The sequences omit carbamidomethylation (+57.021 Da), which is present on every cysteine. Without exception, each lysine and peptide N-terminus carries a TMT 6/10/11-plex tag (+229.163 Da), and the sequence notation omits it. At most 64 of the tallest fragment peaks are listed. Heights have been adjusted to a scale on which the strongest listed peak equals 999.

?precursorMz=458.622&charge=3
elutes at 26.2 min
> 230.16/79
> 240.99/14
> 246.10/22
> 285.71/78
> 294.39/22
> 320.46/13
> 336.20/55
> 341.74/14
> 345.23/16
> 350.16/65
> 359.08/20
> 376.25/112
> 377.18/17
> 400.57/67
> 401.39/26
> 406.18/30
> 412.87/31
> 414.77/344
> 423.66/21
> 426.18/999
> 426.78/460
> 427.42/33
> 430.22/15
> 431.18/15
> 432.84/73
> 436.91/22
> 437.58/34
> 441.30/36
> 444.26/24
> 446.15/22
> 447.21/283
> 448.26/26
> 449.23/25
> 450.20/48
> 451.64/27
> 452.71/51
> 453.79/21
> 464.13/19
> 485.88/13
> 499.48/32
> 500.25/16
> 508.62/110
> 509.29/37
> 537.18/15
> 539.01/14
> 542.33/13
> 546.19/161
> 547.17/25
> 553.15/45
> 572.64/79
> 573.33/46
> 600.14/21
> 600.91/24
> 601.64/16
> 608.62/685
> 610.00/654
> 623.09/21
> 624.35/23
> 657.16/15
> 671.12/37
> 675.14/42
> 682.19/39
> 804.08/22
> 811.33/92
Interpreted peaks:
376.25,y1+
447.21,y2+
546.19,y3+
350.16,b4++
414.77,b5++
811.33,b5-NH3+
377.18,y1+ 13C
448.26,y2+ 13C
547.17,y3+ 13C
Best candidate: AIREEVAK [0.99]
Mods: only the fixed ones
Calculated mass: 1372.8444 Da
Intensity explained: 20%
Backbone bonds with an ion: 4 of 7
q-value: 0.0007

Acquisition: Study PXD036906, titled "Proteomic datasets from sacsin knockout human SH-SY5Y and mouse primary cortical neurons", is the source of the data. Sample species: Mus musculus. Cleavage enzyme: trypsin. The spectra were recorded with CID fragmentation. The fragment scans are low resolution (about ±0.5 m/z).